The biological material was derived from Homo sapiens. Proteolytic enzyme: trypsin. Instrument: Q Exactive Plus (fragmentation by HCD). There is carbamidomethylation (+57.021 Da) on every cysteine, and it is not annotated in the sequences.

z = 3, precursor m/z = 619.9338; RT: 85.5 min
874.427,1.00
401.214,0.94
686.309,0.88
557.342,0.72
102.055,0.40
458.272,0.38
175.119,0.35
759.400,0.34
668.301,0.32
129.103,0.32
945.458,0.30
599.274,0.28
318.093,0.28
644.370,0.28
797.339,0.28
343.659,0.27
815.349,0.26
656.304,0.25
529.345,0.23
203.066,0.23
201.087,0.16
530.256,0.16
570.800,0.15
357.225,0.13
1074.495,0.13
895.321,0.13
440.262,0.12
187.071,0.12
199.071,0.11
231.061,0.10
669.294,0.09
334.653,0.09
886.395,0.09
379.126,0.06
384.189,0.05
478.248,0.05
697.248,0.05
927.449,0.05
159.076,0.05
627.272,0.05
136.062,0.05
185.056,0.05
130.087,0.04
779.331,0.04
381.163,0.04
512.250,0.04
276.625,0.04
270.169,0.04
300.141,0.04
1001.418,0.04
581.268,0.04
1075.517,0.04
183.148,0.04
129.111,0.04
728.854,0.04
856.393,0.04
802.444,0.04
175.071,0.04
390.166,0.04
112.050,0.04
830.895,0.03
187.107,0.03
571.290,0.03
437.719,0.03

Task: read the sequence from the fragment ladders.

The precursor appears at m/z 619.9338 with charge 3+; its neutral mass is 1856.780 Da.

y-ion ladder, read starting at the C-terminus, from H2O plus a proton (19.018):
y1 175.119: +156.101 = R
y3 401.214: +226.095 = a mass that would fit E + P
y4 530.256: +129.042 = E
y5 697.248: +166.992 = S(+79.97)
From: last y ion; to: whole peptide (MH+); difference: 1160.54 = an open gap

The b series goes from the N-terminus, and its starting value is a proton (1.007):
b 357.225: +356.218 = an open gap
b 458.272: +101.047 = T
b 557.342: +99.070 = V
b 644.370: +87.028 = S
b 759.400: +115.030 = D
b 874.427: +115.027 = D
b 945.458: +71.031 = A
b 1074.495: +129.037 = E

b 1074.495 plus y 697.248 differs from the neutral mass plus two protons by 87.05 = S

Partial sequence: [356.218 Da]TVSDDAESS(+79.97)E[226.095 Da]R.

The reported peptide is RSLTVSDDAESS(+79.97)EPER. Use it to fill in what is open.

RSL accounts for the 356.218 gap (calc. 356.217).
PE accounts for the 226.095 gap (calc. 226.095).
Calculated mass 1856.779 Da; observed 1856.780 Da.

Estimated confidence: 99%
What each peak is: 102.06 = imm. E, 129.11 = a(1), 159.08 = internal-DA-CO, 175.07 = internal-SD-CO, 175.12 = y(1), 185.06 = internal-SD-H2O, 187.07 = internal-DA, 187.11 = internal-VS, 201.09 = internal-AE, 203.07 = internal-SD, 231.06 = internal-DD, 270.17 = b(5)-H2O^2, 300.14 = y(5)-H3PO4^2, 318.09 = internal-SDD, 343.66 = y(6)-H3PO4^2, 357.23 = b(3), 384.19 = y(3)-NH3, 401.21 = y(3), 437.72 = b(8)^2, 440.26 = b(4)-H2O, 458.27 = b(4), 512.25 = y(4)-H2O, 529.35 = a(5), 530.26 = y(4), 557.34 = b(5), 581.27 = b(11)^2, 599.27 = y(5)-H3PO4, 644.37 = b(6), 686.31 = y(6)-H3PO4, 697.25 = y(5), 759.40 = b(7), 815.35 = y(7)-H3PO4, 874.43 = b(8), 886.40 = y(8)-H3PO4, 895.32 = y(7)-H2O, 927.45 = b(9)-H2O, 945.46 = b(9), 1001.42 = y(9)-H3PO4, 1074.50 = b(10)